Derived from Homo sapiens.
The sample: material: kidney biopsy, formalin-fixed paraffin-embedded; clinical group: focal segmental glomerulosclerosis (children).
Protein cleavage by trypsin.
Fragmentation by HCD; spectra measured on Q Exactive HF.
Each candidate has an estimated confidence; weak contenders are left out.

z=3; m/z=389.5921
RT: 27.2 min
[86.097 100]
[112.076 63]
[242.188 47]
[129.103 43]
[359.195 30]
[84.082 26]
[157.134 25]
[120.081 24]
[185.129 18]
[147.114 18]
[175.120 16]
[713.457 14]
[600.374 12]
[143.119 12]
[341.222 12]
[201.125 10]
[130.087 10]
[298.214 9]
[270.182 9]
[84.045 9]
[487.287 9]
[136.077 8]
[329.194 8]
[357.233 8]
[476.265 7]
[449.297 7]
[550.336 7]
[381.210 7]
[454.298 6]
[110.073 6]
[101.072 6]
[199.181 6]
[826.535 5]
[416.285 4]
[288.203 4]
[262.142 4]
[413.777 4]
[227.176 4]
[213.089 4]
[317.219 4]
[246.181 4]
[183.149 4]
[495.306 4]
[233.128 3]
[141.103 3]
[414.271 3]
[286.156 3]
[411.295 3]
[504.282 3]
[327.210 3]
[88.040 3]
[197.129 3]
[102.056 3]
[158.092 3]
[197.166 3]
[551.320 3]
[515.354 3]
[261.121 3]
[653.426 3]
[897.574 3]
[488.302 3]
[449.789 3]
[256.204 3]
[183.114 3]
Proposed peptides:
1. K(+27.99)IALLLKPDK | 0.90
Modifications: formylation on K1 | Monoisotopic mass: 1165.7434 Da | Mass error: +9.4 ppm | Matched intensity: 63% | Cleavages seen: 8 of 9 | From protein: Retinol-binding protein 5 (RBP5, P82980) | Protein's organism: Homo sapiens | Observed mass: 1165.754 Da | Order not fixed by the main ion series: K1-I2
Ions assigned:
  84.082 K-NH3 immonium
  86.097 L/I immonium
  88.040 D immonium
  129.103 a1
  130.087 y1-NH3
  147.114 y1
  157.134 int(IA-CO)
  185.129 int(IA)
  199.181 int(LL-CO)
  213.089 int(PD)
  227.176 int(LL)
  242.188 a2
  262.142 y2
  270.182 b2
  298.214 int(IAL)
  341.222 b3
  357.233 y6²⁺
  359.195 y3
  411.295 int(IALL)
  413.777 y7²⁺
  449.297 y8²⁺
  454.298 b4
  487.287 y4
  600.374 y5
  713.457 y6
  826.535 y7
  897.574 y8